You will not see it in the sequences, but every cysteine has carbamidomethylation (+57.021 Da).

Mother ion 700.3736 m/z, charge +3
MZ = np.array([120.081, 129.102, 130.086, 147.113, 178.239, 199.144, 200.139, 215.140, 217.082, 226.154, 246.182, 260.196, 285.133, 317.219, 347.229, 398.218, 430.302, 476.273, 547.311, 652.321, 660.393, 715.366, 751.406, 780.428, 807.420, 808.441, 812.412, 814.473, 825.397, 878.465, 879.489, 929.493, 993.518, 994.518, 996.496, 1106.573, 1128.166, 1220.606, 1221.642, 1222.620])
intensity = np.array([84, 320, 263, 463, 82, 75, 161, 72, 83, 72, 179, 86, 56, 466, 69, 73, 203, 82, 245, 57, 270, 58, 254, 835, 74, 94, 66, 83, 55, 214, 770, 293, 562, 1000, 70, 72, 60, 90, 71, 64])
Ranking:
1. KPPPTTSAVNLDAM[Oxidation]IAESLK | 0.99
Modified residues: oxidation on M14 | Mass error: +0.5 ppm | Explained intensity: 61% | Cleavages seen: 12 of 19 | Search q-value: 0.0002 | From protein: Coiled-coil and C2 domain-containing protein 1-like isoform X1 (LOC113508184, A0A7E5X3I3) | Order not shown by the fragments: K1-P2, P3-A8, L11-D12
Fragment annotation: {"147.113": "y1", "260.196": "y2", "347.229": "y3", "476.273": "y4", "547.311": "y5", "660.393": "y6", "807.420": "y7", "878.465": "y8", "1106.573": "y10", "1220.606": "y11", "226.154": "b2", "780.428": "b8", "879.489": "b9", "993.518": "b10", "1221.642": "b12", "812.412": "b16²⁺", "129.102": "y1-H2O", "130.086": "y1-NH3", "929.493": "y9-CH4SO", "217.082": "internal ES"}

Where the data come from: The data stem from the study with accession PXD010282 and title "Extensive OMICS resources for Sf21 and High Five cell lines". Species in the dataset: Spodoptera frugiperda and Trichoplusia ni. Sample conditions: strain: High Five; material: cells; extract: tryptic peptides, high pH reversed-phase prefractionated; method: MaxQuant Andromeda peak list, HCD FTMS. Digestion: trypsin. The peak lists were processed by MaxQuant, which moves fragments of known charge to their 1+ m/z.